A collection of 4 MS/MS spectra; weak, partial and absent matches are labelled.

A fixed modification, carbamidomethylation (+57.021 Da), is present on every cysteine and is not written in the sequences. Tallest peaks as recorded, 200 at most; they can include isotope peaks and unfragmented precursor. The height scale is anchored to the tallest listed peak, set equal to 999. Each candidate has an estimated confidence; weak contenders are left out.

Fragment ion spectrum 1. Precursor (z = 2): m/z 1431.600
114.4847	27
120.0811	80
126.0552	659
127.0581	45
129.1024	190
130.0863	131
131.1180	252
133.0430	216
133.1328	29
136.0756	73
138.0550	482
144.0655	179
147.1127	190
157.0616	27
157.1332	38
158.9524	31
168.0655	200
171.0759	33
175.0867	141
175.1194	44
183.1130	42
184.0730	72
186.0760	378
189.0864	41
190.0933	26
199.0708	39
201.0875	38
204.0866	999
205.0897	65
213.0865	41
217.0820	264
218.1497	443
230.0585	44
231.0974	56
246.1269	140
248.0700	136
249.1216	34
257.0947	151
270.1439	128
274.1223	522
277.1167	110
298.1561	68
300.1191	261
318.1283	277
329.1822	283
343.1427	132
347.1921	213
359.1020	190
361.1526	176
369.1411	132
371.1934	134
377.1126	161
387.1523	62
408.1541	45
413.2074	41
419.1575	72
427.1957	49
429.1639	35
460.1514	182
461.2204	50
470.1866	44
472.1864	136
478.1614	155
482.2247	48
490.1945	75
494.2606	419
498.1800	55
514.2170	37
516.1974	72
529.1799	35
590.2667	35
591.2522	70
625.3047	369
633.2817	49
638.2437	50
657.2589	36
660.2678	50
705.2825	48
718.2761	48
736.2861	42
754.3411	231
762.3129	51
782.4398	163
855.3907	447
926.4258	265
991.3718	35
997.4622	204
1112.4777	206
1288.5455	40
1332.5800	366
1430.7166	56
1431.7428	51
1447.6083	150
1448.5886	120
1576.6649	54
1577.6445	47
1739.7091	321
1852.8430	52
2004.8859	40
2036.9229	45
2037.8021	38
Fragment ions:
147.11  y1 +K
218.15  y2 +A
347.19  y3 +E
494.26  y4 +F
625.30  y5 +M
754.34  y6 +E
855.39  y7 +T
926.43  y8 +A
997.46  y9 +A
1112.48  y10 +D
1332.58  y12 +GY
1447.61  y13 +D
1576.66  y14 +E
1739.71  y15 +Y
274.12  b2 +LC
361.15  b3 +S
490.19  b4 +E
591.25  b5 +T
129.10  y1-H2O
130.09  y1-NH3
329.18  y3-H2O
343.14  b3-H2O
472.19  b4-H2O
660.27  b6-H2O
991.37  b8-H2O
246.13  a2
171.08  internal-TS-H2O
189.09  internal-TS
199.07  internal-SE-H2O
201.09  internal-EA
213.09  internal-ET-H2O
217.08  internal-SE
230.06  internal-CS-H2O
231.10  internal-ET
248.07  internal-CS
249.12  internal-FE-CO
277.12  internal-FE
300.12  internal-SET-H2O
318.13  internal-SET
359.10  internal-CSE-H2O
377.11  internal-CSE
419.16  internal-SEW(ox)
478.16  internal-CSET
120.08  imm(F)
133.04  imm(C(cam))
136.08  imm(Y)
Possible peptides:
1. LCSETSEW(ox)LYEDGYDAATEMFEAK via the M+1 peak: 75%
2. something unlisted: 25%

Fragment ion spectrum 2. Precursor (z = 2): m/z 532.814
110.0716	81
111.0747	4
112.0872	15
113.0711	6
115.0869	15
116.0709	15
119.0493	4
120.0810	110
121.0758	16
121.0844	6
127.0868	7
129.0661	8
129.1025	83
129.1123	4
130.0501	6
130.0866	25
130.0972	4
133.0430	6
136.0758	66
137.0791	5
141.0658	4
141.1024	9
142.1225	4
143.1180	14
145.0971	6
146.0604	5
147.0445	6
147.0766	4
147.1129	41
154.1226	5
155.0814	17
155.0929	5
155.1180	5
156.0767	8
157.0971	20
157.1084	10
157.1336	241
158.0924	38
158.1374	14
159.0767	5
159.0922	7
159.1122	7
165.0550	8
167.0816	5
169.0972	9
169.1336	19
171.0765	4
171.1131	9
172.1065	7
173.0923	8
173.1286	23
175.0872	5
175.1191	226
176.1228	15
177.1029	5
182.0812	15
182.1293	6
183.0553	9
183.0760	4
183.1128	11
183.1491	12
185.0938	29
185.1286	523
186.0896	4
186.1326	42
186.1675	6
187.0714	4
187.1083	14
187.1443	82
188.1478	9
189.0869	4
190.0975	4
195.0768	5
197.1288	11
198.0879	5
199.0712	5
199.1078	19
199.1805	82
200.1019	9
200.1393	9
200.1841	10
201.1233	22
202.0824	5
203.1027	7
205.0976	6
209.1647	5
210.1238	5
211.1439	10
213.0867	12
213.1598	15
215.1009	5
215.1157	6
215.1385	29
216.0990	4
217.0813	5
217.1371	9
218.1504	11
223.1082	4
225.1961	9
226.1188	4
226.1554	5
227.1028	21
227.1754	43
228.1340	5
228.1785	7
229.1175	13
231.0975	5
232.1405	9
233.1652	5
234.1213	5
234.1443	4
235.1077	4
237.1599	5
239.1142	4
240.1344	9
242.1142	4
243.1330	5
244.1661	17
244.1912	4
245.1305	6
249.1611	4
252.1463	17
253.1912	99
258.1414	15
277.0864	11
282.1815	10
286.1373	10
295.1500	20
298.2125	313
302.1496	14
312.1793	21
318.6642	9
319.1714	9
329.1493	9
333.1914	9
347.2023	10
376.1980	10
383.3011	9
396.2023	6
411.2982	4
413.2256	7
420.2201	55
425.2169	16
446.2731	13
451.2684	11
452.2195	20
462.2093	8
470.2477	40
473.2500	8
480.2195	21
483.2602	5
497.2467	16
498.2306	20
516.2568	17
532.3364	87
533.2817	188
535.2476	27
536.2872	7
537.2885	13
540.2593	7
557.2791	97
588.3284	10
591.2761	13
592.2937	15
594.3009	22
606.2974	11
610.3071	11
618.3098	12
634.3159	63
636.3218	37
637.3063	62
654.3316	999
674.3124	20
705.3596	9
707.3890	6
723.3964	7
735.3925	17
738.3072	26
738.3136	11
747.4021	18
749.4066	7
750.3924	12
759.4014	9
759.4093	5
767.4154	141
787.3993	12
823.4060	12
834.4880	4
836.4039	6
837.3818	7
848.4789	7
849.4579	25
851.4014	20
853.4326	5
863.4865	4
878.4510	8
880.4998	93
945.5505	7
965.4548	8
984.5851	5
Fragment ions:
175.12  y1 +R
312.18  y2 +H
413.23  y3 +T
470.25  y4 +G
557.28  y5 +S
654.33  y6 +P
767.42  y7 +L
880.50  y8 +L
185.13  b2 +AL
298.21  b3 +L
411.30  b4 +L
157.11  y1-H2O
158.09  y1-NH3
295.15  y2-NH3
396.20  y3-NH3
636.32  y6-H2O
637.31  y6-NH3
318.66  y6-H2O²⁺
749.41  y7-H2O
750.39  y7-NH3
157.13  a2
383.30  a4
141.07  internal-GT-H2O
157.10  internal-PS-CO
159.08  internal-GT
167.08  internal-PS-H2O
183.15  internal-LP-CO
185.09  internal-PS
199.18  internal-LL-CO
211.14  internal-LP
227.18  internal-LL
239.11  internal-TH
242.11  internal-PSG
480.22  internal-PSGTH
110.07  imm(H)
112.09  imm(R-NH3)
129.11  imm(R)
111.07  imm(H) M+1
158.14  a2 M+1
176.12  y1 M+1
186.13  b2 M+1
200.18  internal-LL-CO M+1
228.18  internal-LL M+1
Possible peptides:
1. ALLLPSGTHR: 99%

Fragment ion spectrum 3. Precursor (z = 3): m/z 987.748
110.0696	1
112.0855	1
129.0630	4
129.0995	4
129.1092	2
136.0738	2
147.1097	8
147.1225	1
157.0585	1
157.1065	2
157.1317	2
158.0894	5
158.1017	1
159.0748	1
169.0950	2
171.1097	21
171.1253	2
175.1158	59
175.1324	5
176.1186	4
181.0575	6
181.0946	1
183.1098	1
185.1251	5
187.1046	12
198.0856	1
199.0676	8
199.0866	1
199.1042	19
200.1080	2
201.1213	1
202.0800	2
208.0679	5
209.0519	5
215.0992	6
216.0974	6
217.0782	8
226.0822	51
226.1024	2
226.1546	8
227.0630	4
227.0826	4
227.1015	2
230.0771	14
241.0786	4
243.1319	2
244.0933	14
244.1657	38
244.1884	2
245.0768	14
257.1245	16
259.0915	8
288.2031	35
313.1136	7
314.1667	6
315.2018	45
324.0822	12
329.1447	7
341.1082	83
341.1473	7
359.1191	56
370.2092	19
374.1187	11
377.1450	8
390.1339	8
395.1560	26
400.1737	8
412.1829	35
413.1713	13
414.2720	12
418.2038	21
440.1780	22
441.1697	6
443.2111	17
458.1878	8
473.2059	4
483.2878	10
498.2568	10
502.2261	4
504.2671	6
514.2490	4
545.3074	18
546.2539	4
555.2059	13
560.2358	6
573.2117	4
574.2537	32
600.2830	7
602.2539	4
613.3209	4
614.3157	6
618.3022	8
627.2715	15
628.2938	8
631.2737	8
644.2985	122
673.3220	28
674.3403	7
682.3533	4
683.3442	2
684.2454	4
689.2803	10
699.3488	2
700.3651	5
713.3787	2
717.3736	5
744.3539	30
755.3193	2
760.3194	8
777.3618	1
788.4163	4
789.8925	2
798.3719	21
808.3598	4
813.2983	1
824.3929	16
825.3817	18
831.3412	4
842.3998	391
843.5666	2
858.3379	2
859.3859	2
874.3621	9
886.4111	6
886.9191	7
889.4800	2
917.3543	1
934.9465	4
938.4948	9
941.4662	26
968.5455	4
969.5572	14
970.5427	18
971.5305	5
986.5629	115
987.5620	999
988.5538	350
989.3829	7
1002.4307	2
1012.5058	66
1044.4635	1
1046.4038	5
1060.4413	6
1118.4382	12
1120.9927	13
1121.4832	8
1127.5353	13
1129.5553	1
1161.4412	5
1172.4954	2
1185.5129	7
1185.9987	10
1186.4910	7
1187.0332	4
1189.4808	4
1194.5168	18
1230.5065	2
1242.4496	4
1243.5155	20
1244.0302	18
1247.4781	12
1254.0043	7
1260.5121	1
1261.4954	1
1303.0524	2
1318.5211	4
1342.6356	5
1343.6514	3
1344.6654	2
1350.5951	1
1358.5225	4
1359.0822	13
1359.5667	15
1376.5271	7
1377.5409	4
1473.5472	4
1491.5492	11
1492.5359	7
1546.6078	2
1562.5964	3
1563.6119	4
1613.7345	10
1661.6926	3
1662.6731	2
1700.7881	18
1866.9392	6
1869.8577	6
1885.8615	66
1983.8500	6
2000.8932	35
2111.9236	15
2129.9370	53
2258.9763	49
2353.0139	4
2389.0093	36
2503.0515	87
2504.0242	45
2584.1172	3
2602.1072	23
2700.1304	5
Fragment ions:
175.12  y1 +R
418.20  y3 +NE
644.30  y5 +PE
842.40  y7 +PT
941.47  y8 +V
1012.51  y9 +A
1127.54  y10 +D
1342.64  y12 +NT
1613.73  y14 +RD
1700.79  y15 +S
886.41  y16²⁺ +A
1885.86  y17 +N
2000.89  y18 +D
2129.94  y19 +E
2258.98  y20 +E
1194.52  y21²⁺ +E
2503.05  y22 +D
2602.11  y23 +V
1359.08  y24²⁺ +D
244.09  b2 +EN
359.12  b3 +D
458.19  b4 +V
573.21  b5 +D
917.35  b16²⁺
157.11  y1-H2O
158.09  y1-NH3
627.27  y5-NH3
824.39  y7-H2O
825.38  y7-NH3
798.37  y14-H2O²⁺
1983.85  y18-NH3
2111.92  y19-H2O
1120.99  y20-H2O²⁺
1185.51  y21-H2O²⁺
1186.00  y21-NH3²⁺
1243.52  y22-NH3²⁺
2584.12  y23-H2O
2700.13  y24-NH3
226.08  b2-H2O
227.06  b2-NH3
341.11  b3-H2O
440.18  b4-H2O
555.21  b5-H2O
684.25  b6-H2O
813.30  b7-H2O
1242.45  b11-H2O
216.10  a2
159.07  internal-AS
202.08  internal-ND-CO
227.10  internal-PE
230.08  internal-ND
245.08  internal-DE
259.09  internal-EE
329.14  internal-NDV
341.15  internal-PEN
374.12  internal-DEE
112.09  imm(R-NH3)
176.12  y1 M+1
886.92  y16²⁺ M+1
1186.49  y21-NH3²⁺ M+1
Possible peptides:
1. ENDVDEEEDNASRDNTDAVPTPENER via the M+1 peak: 99%

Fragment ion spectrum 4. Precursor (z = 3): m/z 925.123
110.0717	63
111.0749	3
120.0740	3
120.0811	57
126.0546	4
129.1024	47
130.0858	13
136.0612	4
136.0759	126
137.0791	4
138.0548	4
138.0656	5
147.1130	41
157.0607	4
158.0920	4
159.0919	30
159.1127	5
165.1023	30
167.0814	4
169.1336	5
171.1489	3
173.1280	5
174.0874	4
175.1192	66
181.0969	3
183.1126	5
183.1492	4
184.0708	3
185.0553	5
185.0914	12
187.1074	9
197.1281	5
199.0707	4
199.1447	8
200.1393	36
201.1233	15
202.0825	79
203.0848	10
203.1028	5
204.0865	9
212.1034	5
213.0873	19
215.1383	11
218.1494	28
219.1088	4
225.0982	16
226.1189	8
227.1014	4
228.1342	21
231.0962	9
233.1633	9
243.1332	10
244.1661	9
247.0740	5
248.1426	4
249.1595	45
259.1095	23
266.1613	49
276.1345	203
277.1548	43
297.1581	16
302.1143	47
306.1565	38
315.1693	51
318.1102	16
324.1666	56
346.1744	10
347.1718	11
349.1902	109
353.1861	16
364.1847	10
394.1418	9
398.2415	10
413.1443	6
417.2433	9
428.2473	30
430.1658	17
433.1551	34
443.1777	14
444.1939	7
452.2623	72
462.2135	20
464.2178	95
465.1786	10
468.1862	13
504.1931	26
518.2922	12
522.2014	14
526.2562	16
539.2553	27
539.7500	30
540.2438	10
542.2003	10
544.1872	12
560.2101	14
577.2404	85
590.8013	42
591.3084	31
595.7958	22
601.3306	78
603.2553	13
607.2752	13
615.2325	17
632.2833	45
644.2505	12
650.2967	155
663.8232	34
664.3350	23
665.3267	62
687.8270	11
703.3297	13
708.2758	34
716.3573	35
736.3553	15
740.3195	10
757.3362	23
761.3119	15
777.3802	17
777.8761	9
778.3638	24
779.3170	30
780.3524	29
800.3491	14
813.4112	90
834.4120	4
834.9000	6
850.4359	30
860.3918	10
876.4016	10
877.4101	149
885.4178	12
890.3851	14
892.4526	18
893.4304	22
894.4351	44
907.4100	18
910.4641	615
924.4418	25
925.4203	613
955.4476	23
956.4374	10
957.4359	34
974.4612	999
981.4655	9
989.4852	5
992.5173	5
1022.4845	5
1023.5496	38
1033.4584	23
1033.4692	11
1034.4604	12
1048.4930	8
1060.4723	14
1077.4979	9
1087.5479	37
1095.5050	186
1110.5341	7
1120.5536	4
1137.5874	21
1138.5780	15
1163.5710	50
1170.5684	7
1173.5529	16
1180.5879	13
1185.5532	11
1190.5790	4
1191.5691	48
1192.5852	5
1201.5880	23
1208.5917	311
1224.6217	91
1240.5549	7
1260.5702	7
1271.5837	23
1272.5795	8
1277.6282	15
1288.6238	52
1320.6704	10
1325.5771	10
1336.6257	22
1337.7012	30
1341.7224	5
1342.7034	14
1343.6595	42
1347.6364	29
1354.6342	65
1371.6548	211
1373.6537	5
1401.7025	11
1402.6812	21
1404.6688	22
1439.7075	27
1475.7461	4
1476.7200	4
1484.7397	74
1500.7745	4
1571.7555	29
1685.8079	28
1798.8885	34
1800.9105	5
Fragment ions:
175.12  y1 +R
417.24  y3 +LE
518.29  y4 +T
665.33  y5 +M(ox)
780.35  y6 +D
877.41  y7 +P
974.46  y8 +P
1087.55  y9 +L
1201.59  y10 +N
1288.62  y11 +S
1401.70  y12 +I
187.11  b2 +VS
324.17  b3 +H
452.26  b4 +K
664.34  b6 +PD
894.44  b8 +TE
981.47  b9 +S
1095.51  b10 +N
1208.59  b11 +L
1371.65  b12 +Y
1484.74  b13 +I
1571.76  b14 +S
1685.81  b15 +N
1798.89  b16 +L
158.09  y1-NH3
601.33  y5-CH4SO
716.36  y6-CH4SO
813.41  y7-CH4SO
860.39  y7-NH3
910.46  y8-CH4SO
957.44  y8-NH3
1023.55  y9-CH4SO
1137.59  y10-CH4SO
1224.62  y11-CH4SO
1271.58  y11-NH3
1337.70  y12-CH4SO
1500.77  y13-CH4SO
306.16  b3-H2O
1077.50  b10-H2O
539.26  b10-H2O²⁺
539.75  b10-NH3²⁺
1190.58  b11-H2O
1191.57  b11-NH3
595.80  b11-H2O²⁺
1354.63  b12-NH3
777.38  b14-H2O²⁺
834.41  b15-H2O²⁺
834.90  b15-NH3²⁺
159.11  a2
1180.59  a11
1343.66  a12
173.13  internal-IS-CO
174.09  internal-SN-CO
183.11  internal-IS-H2O
184.07  internal-SN-H2O
185.09  internal-PD-CO
197.13  internal-TL-H2O
200.14  internal-NL-CO
201.12  internal-IS
202.08  internal-SN
203.10  internal-TE-CO
213.09  internal-PD
215.14  internal-TL
225.10  internal-SH
228.13  internal-NL
231.10  internal-TE
243.13  internal-LE
249.16  internal-LY-CO
266.16  internal-HK
277.15  internal-LY
346.17  internal-YIS-H2O
364.18  internal-YIS
428.25  internal-ISNL
433.16  internal-DTES
443.18  internal-PDTE
644.25  internal-PDTESN
110.07  imm(H)
136.08  imm(Y)
111.07  imm(H) M+1
137.08  imm(Y) M+1
203.08  internal-SN M+1
777.88  b14-H2O²⁺ M+1
1272.58  y11-NH3 M+1
Possible peptides:
1. VSHKPDTESNLYISNLPPDM(ox)TLER via the M+1 peak: 99%

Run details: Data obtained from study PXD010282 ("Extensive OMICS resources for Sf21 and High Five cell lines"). The study covers Spodoptera frugiperda and Trichoplusia ni. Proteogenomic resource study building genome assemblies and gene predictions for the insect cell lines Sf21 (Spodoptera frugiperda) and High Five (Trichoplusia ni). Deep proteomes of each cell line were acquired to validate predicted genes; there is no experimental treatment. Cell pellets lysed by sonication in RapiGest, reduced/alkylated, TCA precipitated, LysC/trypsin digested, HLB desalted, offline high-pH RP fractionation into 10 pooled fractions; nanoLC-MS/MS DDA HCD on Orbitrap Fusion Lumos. Digest: trypsin. Fragment peaks have been charge-reduced to 1+ wherever their charge could be determined.